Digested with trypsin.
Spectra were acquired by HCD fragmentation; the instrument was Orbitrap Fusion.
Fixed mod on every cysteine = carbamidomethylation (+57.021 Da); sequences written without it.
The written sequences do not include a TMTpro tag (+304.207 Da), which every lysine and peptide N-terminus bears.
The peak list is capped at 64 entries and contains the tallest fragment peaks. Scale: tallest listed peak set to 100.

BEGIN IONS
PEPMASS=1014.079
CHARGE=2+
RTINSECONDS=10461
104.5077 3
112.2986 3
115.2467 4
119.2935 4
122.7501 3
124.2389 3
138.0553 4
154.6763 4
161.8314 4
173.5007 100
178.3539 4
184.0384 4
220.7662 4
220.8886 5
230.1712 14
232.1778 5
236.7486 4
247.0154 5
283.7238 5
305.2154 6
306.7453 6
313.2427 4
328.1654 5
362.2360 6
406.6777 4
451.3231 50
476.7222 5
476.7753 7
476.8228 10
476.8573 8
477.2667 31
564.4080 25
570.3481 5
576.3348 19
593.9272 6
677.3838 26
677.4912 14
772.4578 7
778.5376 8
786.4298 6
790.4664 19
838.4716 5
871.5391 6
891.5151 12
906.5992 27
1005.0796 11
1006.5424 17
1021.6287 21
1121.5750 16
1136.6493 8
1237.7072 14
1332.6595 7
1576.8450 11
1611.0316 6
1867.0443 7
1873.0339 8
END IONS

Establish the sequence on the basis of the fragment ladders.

The precursor has m/z 1014.079 and charge 2+, which gives a neutral mass of 2026.143 Da.

Beginning at water plus a proton (19.018), read the y ions from the C-terminus:
y1 451.3231: +432.3053 = K(+304.21)
y2 564.4080: +113.0849 = L/I
y3 677.4912: +113.0832 = L/I
y4 778.5376: +101.0464 = T
y ion 906.5992: +128.0616 = maybe Q, or A + G; order not shown
y ion 1021.6287: +115.0295 = D
y ion 1136.6493: +115.0206 = possibly D
y ion 1237.7072: +101.0579 = T
Going from the last y ion to the whole peptide (MH+): 789.44 = a gap of unknown composition

b ladder (N-terminus first), start = proton (1.007):
b1 362.2360: +361.2287 = G with the terminal +304.21
b2 477.2667: +115.0307 = D
b3 576.3348: +99.0681 = V
b4 677.3838: +101.0490 = T
b5 790.4664: +113.0826 = L/I
b6 891.5151: +101.0487 = T
b7 1006.5424: +115.0273 = possibly D
b8 1121.5750: +115.0326 = D
b ion 1576.8450: +455.2700 = a gap of unknown composition
Whole peptide (MH+, less water) minus the last b ion: 432.30 = K(+304.21)

What the steps support is GDVTLT[gap 115.0273]D[gap 128.0616]TLLK; they leave the rest open. Mass does not tell L from I, so L stands for either.

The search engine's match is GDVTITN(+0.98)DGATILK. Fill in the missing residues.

115.0273 Da is N(+0.98), whose residues add up to 115.027.
128.0616 Da is GA, whose residues add up to 128.059.
Calculated mass 2026.144 Da; observed 2026.143 Da.

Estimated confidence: 99%
Fragment ions: 305.22 [tag ion]; 362.24 [b1]; 451.32 [y1]; 477.27 [b2]; 564.41 [y2]; 576.33 [b3]; 677.38 [b4]; 677.49 [y3]; 772.46 [b5-H2O]; 778.54 [y4]; 790.47 [b5]; 891.52 [b6]; 906.60 [y6]; 1005.08 [prec-H2O^2]; 1006.54 [b7]; 1021.63 [y7]; 1121.58 [b8]; 1136.65 [y8]; 1237.71 [y9]; 1332.66 [b11-H2O]; 1576.85 [b13]